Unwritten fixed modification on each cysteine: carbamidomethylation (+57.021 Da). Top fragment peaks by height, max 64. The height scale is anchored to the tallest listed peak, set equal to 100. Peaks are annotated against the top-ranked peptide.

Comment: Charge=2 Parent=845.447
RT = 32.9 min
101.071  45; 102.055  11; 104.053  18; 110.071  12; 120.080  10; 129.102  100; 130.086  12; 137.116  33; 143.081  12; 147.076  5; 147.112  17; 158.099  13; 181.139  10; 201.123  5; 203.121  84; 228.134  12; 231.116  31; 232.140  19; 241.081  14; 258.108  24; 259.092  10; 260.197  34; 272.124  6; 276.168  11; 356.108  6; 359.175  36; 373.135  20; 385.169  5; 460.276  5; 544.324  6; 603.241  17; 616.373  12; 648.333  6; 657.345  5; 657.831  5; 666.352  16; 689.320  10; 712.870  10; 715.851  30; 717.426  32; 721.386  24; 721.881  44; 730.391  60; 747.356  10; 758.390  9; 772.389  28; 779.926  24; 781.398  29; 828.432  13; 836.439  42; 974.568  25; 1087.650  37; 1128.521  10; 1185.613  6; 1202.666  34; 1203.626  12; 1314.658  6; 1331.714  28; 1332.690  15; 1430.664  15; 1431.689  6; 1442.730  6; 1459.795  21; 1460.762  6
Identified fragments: 147.112 (y(1)), 260.197 (y(2)), 460.276 (y(4)), 616.373 (y(5)), 717.426 (y(6)), 974.568 (y(8)), 1087.650 (y(9)), 544.324 (y(9)++), 1202.666 (y(10)), 1331.714 (y(11)), 666.352 (y(11)++), 1459.795 (y(12)), 730.391 (y(12)++), 779.926 (y(13)++), 231.116 (b(2)), 359.175 (b(3)), 603.241 (b(5)), 715.851 (b(12)++), 772.389 (b(13)++), 129.102 (y(1)-H2O), 130.086 (y(1)-NH3), 657.345 (y(11)-H2O++), 1442.730 (y(12)-NH3), 721.386 (y(12)-H2O++), 721.881 (y(12)-NH3++), 203.121 (a(2)), 836.439 (prec-H2O++), 228.134 (internal-VQ), 258.108 (internal-QE), 373.135 (internal-QED), 101.071 (Q immonium), 102.055 (E immonium), 104.053 (M immonium)
Peptide call: MVQEDLEKTRAELK (0.99)
PTMs: none | Theoretical neutral mass: 1688.8767 Da | Intensity explained: 74% | Backbone bonds with an ion: 11 of 13 | Measured neutral mass: 1688.879 Da | Order not fixed by the main ion series: E7-K8, A11-E12

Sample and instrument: Sample source (organism): Homo sapiens. The sample: material: cell lysate; method: SILAC, Q Exactive; silac pair: MCF-10A vs MCF-7. Fragmentation technique: HCD.